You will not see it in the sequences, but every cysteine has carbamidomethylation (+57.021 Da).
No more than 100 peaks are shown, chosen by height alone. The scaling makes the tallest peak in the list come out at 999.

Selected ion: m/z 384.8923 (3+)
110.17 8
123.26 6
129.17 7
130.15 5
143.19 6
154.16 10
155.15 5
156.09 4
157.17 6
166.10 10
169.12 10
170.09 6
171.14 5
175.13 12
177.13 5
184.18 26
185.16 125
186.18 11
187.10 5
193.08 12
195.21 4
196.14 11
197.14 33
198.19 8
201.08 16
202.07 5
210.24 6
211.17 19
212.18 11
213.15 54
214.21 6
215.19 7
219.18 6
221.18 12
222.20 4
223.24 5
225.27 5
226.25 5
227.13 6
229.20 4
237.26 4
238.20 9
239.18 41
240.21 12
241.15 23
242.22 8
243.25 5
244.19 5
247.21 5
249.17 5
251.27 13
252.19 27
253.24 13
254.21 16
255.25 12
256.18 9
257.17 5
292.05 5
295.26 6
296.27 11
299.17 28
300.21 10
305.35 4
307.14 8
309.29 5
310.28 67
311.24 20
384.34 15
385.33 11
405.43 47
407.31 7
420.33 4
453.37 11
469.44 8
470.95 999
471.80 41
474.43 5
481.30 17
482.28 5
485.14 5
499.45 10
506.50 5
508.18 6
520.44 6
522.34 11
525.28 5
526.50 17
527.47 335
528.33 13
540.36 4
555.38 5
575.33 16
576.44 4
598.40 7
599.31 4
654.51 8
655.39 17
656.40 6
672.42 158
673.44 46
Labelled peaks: 672.42 -> y6, 405.43 -> y7++, 470.95 -> y8++, 527.47 -> y9++, 213.15 -> b2, 241.15 -> b4++, 185.16 -> a2, 673.44 -> y6 iso1
Matches: {"VIMHPPAIFK": "very high, 99%"}
PTMs: none
Elemental formula: C56H89N13O11S
Monoisotopic mass: 1151.6525 Da
Precursor error: +2.2 ppm
Bonds covered: 4 of 9
Precursor neutral mass: 1151.655 Da
Order not shown by the fragments: P5-K10

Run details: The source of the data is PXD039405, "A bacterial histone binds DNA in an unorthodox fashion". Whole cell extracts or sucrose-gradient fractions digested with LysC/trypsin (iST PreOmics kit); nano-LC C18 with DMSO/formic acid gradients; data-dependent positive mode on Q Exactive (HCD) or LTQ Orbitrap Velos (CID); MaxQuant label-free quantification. Conditions of this sample: organism: Bdellovibrio bacteriovorus; material: cells; extract: sucrose gradient top fraction (soluble cytosolic proteins); method: LTQ Orbitrap Velos, CID, 120 min stepped gradient. The protease used was trypsin. The technique used to fragment the peptides was CID. MS2 resolution: low (0.5 m/z tolerance).